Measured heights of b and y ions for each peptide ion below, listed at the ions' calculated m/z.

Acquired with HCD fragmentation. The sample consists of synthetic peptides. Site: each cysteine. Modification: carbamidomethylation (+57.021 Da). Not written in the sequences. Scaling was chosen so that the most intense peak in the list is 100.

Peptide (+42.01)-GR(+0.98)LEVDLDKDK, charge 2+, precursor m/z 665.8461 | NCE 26
- 1184.5793|10.0 [b10]
- 1074.5677|82.0 [y9]
- 961.4836|91.0 [y8]
- 832.4411|62.0 [y7]
- 733.3727|42.0 [y6]
- 713.3464|5.0 [b6]
- 618.3457|35.0 [y5]
- 616.3301|15.0 [y10 2+]
- 598.3195|10.0 [b5]
- 537.7875|49.0 [y9 2+]
- 505.2617|15.0 [y4]
- 499.2511|21.0 [b4]
- 390.2347|27.0 [y3]
- 370.2085|31.0 [b3]
- 262.1397|16.0 [y2]
- 257.1244|100.0 [b2]
- 147.1128|18.0 [y1]

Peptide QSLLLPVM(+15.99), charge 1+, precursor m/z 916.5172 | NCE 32
- 555.3501|3.0 [b5]
- 475.2585|11.0 [y4]
- 442.2660|10.0 [b4]
- 362.1744|100.0 [y3]
- 329.1819|14.0 [b3]
- 265.1216|7.0 [y2]
- 216.0979|3.0 [b2]
- 166.0532|23.0 [y1]

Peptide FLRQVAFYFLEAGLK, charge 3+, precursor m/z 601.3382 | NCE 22
- 1172.6251|6.0 [b9]
- 1158.6194|3.0 [y10]
- 1087.5823|25.0 [y9]
- 1025.5568|24.0 [b8]
- 940.5139|47.0 [y8]
- 862.4934|55.0 [b7]
- 777.4505|100.0 [y7]
- 771.9088|7.0 [b13 2+]
- 771.4274|5.0 [y13 2+]
- 743.3981|1.0 [b12 2+]
- 715.4250|45.0 [b6]
- 707.8795|3.0 [b11 2+]
- 644.3879|12.0 [b5]
- 643.3582|5.0 [b10 2+]
- 630.3821|76.0 [y6]
- 586.8162|18.0 [b9 2+]
- 545.3195|6.0 [b4]
- 544.2947|16.0 [y9 2+]
- 517.2980|40.0 [y5]
- 513.2820|31.0 [b8 2+]
- 470.7606|31.0 [y8 2+]
- 431.7503|22.0 [b7 2+]
- 417.2609|3.0 [b3]
- 389.2289|23.0 [y7 2+]
- 388.2554|12.0 [y4]
- 358.2161|26.0 [b6 2+]
- 322.6976|7.0 [b5 2+]
- 317.2183|6.0 [y3]
- 315.6947|4.0 [y6 2+]
- 273.1634|2.0 [b4 2+]
- 261.1598|4.0 [b2]
- 260.1969|2.0 [y2]
- 147.1128|5.0 [y1]

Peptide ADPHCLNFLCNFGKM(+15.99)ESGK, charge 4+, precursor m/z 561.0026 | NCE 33
- 1286.5868|3.1 [y11]
- 1173.5027|18.6 [y10]
- 1013.4720|19.6 [y9]
- 979.4395|3.1 [y16 2+]
- 955.4091|16.5 [b8]
- 911.3971|20.6 [b15 2+]
- 910.9100|14.4 [y15 2+]
- 899.4291|28.9 [y8]
- 830.8947|3.1 [y14 2+]
- 808.3406|18.6 [b7]
- 774.3527|8.2 [y13 2+]
- 752.3607|47.4 [y7]
- 717.3312|23.7 [y12 2+]
- 695.3392|10.3 [y6]
- 694.2977|15.5 [b6]
- 685.6464|26.8 [y17 3+]
- 679.9587|8.2 [b17 3+]
- 653.2954|28.9 [y16 3+]
- 650.9481|2.1 [b16 3+]
- 643.7970|52.5 [y11 2+]
- 587.2550|100.0 [y10 2+]
- 581.2137|8.2 [b5]
- 567.2443|21.6 [y5]
- 507.2397|22.7 [y9 2+]
- 478.2082|3.1 [b8 2+]
- 450.2182|15.5 [y8 2+]
- 421.1830|9.3 [b4]
- 420.2089|12.4 [y4]
- 404.6740|6.2 [b7 2+]
- 391.8391|2.1 [y10 3+]
- 347.6525|2.1 [b6 2+]
- 291.1663|34.0 [y3]
- 204.1343|21.6 [y2]
- 187.0713|60.8 [b2]
- 147.1128|16.5 [y1]

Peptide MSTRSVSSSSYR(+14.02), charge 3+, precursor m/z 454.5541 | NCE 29
- 886.4265|2.0 [y8]
- 836.3931|1.0 [b8]
- 749.3610|2.0 [b7]
- 700.3260|13.0 [y6]
- 662.3290|5.0 [b6]
- 615.8073|100.0 [y11 2+]
- 613.2940|12.0 [y5]
- 572.2913|23.0 [y10 2+]
- 563.2606|4.0 [b5]
- 526.2620|14.0 [y4]
- 521.7675|2.0 [y9 2+]
- 439.2299|9.0 [y3]
- 352.1979|4.0 [y2]
- 219.0798|2.0 [b2]
- 189.1346|5.0 [y1]

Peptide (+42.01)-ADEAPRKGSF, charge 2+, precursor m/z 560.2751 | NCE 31
- 1006.4952|12.0 [y9]
- 954.4639|1.0 [b9]
- 891.4683|12.0 [y8]
- 867.4319|3.0 [b8]
- 810.4105|4.0 [b7]
- 762.4257|37.0 [y7]
- 691.3886|100.0 [y6]
- 682.3155|2.0 [b6]
- 594.3358|5.0 [y5]
- 503.7513|43.0 [y9 2+]
- 477.7356|10.0 [b9 2+]
- 446.2378|29.0 [y8 2+]
- 438.2347|6.0 [y4]
- 434.2196|3.0 [b8 2+]
- 429.1616|8.0 [b4]
- 381.7165|38.0 [y7 2+]
- 358.1245|54.0 [b3]
- 346.1979|17.0 [y6 2+]
- 253.1183|5.0 [y2]
- 229.0819|40.0 [b2]
- 166.0863|10.0 [y1]

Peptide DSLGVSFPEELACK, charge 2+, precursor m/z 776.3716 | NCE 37
- 1236.5929|9.0 [y11]
- 1179.5714|4.0 [y10]
- 1080.5031|33.0 [y9]
- 993.4710|19.0 [y8]
- 846.4026|100.0 [y7]
- 749.3498|9.0 [y6]
- 675.3421|2.0 [y12 2+]
- 620.3073|28.0 [y5]
- 559.2722|2.0 [b6]
- 491.2646|46.0 [y4]
- 472.2402|6.0 [b5]
- 423.7049|11.0 [y7 2+]
- 378.1806|66.0 [y3]
- 373.1718|90.0 [b4]
- 316.1503|28.0 [b3]
- 307.1435|74.0 [y2]
- 203.0663|35.0 [b2]
- 147.1128|13.0 [y1]

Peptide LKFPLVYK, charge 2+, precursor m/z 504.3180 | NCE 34
- 894.5447|10.0 [y7]
- 861.5233|2.0 [b7]
- 766.4498|100.0 [y6]
- 698.4600|3.0 [b6]
- 619.3813|80.0 [y5]
- 599.3915|2.0 [b5]
- 522.3286|8.0 [y4]
- 486.3075|4.0 [b4]
- 447.7760|16.0 [y7 2+]
- 409.2445|25.0 [y3]
- 389.2547|27.0 [b3]
- 383.7285|2.0 [y6 2+]
- 310.1761|32.0 [y2]
- 242.1863|29.0 [b2]
- 147.1128|20.0 [y1]

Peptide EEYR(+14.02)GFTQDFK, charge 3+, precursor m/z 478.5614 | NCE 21
- 842.4043|9.0 [y7]
- 796.3624|2.0 [b6]
- 785.3828|5.0 [y6]
- 652.8171|7.0 [y10 2+]
- 638.3144|100.0 [y5]
- 588.2958|57.0 [y9 2+]
- 570.7515|4.0 [b9 2+]
- 537.2667|38.0 [y4]
- 506.7642|33.0 [y8 2+]
- 409.2082|15.0 [y3]
- 393.1951|3.0 [y6 2+]
- 319.6609|19.0 [y5 2+]
- 294.1812|41.0 [y2]
- 269.1370|3.0 [y4 2+]
- 259.0925|4.0 [b2]
- 147.1128|4.0 [y1]

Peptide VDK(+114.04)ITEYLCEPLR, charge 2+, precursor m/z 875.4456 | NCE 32
- 1293.6508|37.0 [y10]
- 1180.5667|100.0 [y9]
- 1079.5190|27.0 [y8]
- 963.4782|2.0 [b7]
- 950.4764|32.0 [y7]
- 825.9114|1.0 [y12 2+]
- 800.4149|2.0 [b6]
- 787.4131|19.0 [y6]
- 768.3979|2.0 [y11 2+]
- 674.3290|17.0 [y5]
- 570.3246|8.0 [b4]
- 514.2984|6.0 [y4]
- 457.2405|24.0 [b3]
- 385.2558|19.0 [y3]
- 288.2030|1.0 [y2]
- 215.1026|1.0 [b2]
- 175.1190|7.0 [y1]

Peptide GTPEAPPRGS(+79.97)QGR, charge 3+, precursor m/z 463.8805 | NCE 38
- 503.2349|41.0 [y9 2+]
- 467.7164|58.0 [y8 2+]
- 360.1990|30.0 [y3]
- 232.1404|18.0 [y2]
- 175.1190|100.0 [y1]
- 159.0764|47.0 [b2]

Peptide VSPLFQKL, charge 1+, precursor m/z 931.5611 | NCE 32
- 832.4927|14.0 [y7]
- 800.4665|11.0 [b7]
- 745.4607|100.0 [y6]
- 672.3715|24.0 [b6]
- 648.4079|5.0 [y5]
- 544.3130|30.0 [b5]
- 535.3239|42.0 [y4]
- 397.2445|28.0 [b4]
- 388.2554|25.0 [y3]
- 284.1605|11.0 [b3]
- 260.1969|41.0 [y2]

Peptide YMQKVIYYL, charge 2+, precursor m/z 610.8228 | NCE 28
- 1089.5438|22.0 [b8]
- 1057.5751|7.0 [y8]
- 926.4804|100.0 [b7]
- 798.4760|10.0 [y6]
- 763.4171|51.0 [b6]
- 650.3331|25.0 [b5]
- 571.3126|1.0 [y4]
- 551.2646|10.0 [b4]
- 545.2755|1.0 [b8 2+]
- 529.2912|2.0 [y8 2+]
- 463.7439|5.0 [b7 2+]
- 458.2286|7.0 [y3]
- 423.1697|10.0 [b3]
- 382.2122|2.0 [b6 2+]
- 295.1652|65.0 [y2]
- 295.1111|12.0 [b2]
- 132.1019|30.0 [y1]